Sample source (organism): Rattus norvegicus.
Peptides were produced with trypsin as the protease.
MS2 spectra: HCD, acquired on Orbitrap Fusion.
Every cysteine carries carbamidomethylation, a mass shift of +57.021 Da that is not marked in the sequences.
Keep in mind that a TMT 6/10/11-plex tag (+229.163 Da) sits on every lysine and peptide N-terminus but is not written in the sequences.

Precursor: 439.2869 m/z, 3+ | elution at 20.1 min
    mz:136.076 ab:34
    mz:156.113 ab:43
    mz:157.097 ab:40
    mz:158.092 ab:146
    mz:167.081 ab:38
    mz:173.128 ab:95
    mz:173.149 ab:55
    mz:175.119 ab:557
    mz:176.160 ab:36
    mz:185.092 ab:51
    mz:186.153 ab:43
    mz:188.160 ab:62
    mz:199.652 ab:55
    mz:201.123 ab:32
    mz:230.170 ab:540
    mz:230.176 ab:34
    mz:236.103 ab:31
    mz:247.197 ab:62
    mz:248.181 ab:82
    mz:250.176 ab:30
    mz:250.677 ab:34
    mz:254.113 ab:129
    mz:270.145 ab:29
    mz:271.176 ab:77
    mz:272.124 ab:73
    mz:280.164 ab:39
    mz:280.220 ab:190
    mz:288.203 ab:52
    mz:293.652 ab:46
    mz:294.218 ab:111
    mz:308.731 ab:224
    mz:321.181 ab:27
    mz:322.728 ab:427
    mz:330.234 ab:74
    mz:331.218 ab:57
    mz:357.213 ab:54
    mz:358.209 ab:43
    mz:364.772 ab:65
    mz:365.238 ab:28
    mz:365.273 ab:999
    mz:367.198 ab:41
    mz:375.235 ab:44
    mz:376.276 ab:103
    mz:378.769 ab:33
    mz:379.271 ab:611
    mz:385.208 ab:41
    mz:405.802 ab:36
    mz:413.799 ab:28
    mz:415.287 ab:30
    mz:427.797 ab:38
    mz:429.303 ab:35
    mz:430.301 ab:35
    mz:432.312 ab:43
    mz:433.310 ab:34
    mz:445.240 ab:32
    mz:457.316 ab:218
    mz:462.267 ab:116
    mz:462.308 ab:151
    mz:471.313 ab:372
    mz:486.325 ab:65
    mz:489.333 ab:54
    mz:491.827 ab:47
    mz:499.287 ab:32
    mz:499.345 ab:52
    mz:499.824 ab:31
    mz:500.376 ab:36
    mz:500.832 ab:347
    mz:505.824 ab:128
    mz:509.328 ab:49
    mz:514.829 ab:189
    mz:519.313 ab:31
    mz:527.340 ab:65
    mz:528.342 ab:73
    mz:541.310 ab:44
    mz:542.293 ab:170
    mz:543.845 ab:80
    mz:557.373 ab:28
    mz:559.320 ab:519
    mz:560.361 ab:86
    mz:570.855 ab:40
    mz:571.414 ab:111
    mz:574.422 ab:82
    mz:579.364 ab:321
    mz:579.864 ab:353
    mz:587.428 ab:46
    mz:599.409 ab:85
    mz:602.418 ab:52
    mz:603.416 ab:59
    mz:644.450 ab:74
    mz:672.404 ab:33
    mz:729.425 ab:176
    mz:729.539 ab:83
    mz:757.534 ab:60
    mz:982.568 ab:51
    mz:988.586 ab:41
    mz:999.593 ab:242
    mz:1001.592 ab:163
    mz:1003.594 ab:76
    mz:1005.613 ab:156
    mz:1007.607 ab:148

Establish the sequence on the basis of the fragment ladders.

The precursor is at m/z 439.2869, its charge is 3+, and its neutral mass is 1314.839 Da.

From the C-terminus, the y series, with water plus one proton (19.018) as its origin:
y1 175.119: +156.101 = R
y2 288.203: +113.084 = L/I
y3 375.235: +87.032 = S
y4 462.267: +87.032 = S
y5 559.320: +97.053 = P
y6 672.404: +113.084 = L/I
y7 729.425: +57.021 = G
From the final y ion to the whole peptide (MH+): 586.42 = K(+229.16) with the terminal +229.16

b series (read from the N-terminus; start 1.007, a proton):
b1 587.428: +586.421 = K(+229.16) with the terminal +229.16
b2 644.450: +57.022 = G
b3 757.534: +113.084 = L/I

Assigned peptide KGIPSSLR, theoretical mass 1314.839 Da. These steps cannot tell L from I.

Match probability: 99%
Ions assigned:
175.119  y1
288.203  y2
375.235  y3
462.267  y4
559.320  y5
280.164  y5++
672.404  y6
729.425  y7
587.428  b1
294.218  b1++
644.450  b2
322.728  b2++
757.534  b3
379.271  b3++
427.797  b4++
471.313  b5++
514.829  b6++
158.092  y1-NH3
271.176  y2-NH3
358.209  y3-NH3
445.240  y4-NH3
541.310  y5-H2O
542.293  y5-NH3
462.308  b5-H2O++
505.824  b6-H2O++
729.539  a3
254.113  internal PSS-H2O
272.124  internal PSS
385.208  internal IPSS
230.170  cleaved tag